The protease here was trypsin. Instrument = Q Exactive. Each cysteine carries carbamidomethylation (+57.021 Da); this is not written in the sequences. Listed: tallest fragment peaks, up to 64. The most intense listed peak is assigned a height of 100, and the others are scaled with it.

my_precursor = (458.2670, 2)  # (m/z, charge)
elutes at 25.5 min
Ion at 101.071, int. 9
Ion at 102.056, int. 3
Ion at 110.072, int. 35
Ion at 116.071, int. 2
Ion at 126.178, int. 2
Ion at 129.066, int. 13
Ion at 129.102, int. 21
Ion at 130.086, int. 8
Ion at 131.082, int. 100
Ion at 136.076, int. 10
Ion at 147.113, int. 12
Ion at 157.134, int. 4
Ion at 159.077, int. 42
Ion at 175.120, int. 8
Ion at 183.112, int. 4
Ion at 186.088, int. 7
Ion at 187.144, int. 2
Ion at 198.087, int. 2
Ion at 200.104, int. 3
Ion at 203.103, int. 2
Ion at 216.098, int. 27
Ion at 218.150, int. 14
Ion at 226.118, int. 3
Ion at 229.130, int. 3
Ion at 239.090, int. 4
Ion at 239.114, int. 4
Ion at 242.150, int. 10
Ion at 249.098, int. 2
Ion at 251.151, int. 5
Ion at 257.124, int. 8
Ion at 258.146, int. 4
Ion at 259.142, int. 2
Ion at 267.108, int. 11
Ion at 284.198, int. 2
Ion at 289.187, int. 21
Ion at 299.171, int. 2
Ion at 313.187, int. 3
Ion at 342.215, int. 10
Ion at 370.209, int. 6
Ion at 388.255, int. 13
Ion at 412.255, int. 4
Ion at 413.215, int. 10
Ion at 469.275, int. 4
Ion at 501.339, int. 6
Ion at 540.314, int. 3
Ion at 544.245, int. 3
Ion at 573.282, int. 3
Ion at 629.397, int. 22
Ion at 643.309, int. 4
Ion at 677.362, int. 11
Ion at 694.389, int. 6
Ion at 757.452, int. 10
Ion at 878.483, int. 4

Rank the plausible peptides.
SAGAGALVAAK (prob. 99%)

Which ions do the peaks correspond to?
int. AG-CO (101.071); int. AG (129.066); y1-H2O (129.102); y1-NH3 (130.086); a2 (131.082); y1 (147.113); b2 (159.077); int. GAG (186.088); b3-H2O (198.087); int. AGA (200.104); b3 (216.098); y2 (218.150); int. GAL (242.150); int. AGAG (257.124); int. ALV (284.198); y3 (289.187); int. AGAL (313.187); y4 (388.255); y5 (501.339); y7 (629.397); y9 (757.452)

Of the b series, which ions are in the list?
b2 and b3.

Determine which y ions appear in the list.
y1, y2, y3, y4, y5, y7 and y9.

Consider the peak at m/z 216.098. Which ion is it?
m/z 216.098 is b3: the first 3 residues (SAG), charge 1+.